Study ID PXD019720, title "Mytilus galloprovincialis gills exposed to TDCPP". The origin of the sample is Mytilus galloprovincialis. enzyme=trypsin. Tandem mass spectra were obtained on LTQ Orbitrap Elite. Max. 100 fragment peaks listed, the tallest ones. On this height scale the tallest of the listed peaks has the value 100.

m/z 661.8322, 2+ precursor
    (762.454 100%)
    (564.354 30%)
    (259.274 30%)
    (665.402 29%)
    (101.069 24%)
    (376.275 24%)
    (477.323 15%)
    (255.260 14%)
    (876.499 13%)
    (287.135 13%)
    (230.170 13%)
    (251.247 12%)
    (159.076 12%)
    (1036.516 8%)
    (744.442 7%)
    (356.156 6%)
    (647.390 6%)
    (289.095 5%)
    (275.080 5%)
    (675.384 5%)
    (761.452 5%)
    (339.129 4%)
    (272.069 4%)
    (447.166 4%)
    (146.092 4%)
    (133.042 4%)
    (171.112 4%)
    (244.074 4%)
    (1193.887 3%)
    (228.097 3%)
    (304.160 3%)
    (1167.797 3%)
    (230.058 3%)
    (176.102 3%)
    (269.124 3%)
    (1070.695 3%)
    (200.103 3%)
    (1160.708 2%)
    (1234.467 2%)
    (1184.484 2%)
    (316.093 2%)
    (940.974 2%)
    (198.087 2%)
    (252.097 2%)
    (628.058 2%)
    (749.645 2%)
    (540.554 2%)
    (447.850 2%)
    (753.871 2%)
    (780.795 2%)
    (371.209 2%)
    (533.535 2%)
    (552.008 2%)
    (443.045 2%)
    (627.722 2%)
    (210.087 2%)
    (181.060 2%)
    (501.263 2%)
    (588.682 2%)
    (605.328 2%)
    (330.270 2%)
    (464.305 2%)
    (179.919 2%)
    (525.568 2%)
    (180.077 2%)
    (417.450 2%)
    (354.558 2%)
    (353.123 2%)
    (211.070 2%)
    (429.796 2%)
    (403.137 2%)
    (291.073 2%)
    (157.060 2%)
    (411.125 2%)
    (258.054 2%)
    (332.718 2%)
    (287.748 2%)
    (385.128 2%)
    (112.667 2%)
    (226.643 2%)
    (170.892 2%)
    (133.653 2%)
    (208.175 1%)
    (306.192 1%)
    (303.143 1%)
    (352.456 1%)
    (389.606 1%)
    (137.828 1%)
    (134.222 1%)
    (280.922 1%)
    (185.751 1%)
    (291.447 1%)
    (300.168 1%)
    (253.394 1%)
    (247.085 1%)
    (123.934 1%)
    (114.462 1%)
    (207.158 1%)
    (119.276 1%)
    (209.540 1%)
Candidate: SAQC[+57.0215]NPTSTK[+229.1629] (confidence 99%)
Mods: carbamidomethylation on C4 and a TMT 6/10/11-plex tag on K10
Elemental formula: C50[13C]4H92N15[15N]O20S
Calculated mass: 1321.6499 Da
Cleavages seen: 8 of 9
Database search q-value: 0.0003
Protein: Uncharacterized protein (MGAL_10B014293, A0A8B6FVG8)
Protein positions: 108-117
Species: Mytilus galloprovincialis
Order not shown by the fragments: S1-A2
Fragment annotation: [(376.275, "y1 +K[+229.1629]"), (477.323, "y2 +T"), (564.354, "y3 +S"), (665.402, "y4 +T"), (762.454, "y5 +P"), (876.499, "y6 +N"), (159.076, "b2 +SA"), (287.135, "b3 +Q"), (447.166, "b4 +C[+57.0215]"), (647.390, "y4-H2O"), (744.442, "y5-H2O"), (269.124, "b3-H2O"), (200.103, "int AQ"), (247.085, "int C[+57.0215]N-CO"), (275.080, "int C[+57.0215]N"), (289.095, "int QC[+57.0215]"), (403.137, "int QC[+57.0215]N"), (101.069, "immonium Q"), (133.042, "immonium C(cam)"), (230.170, "cleaved tag")]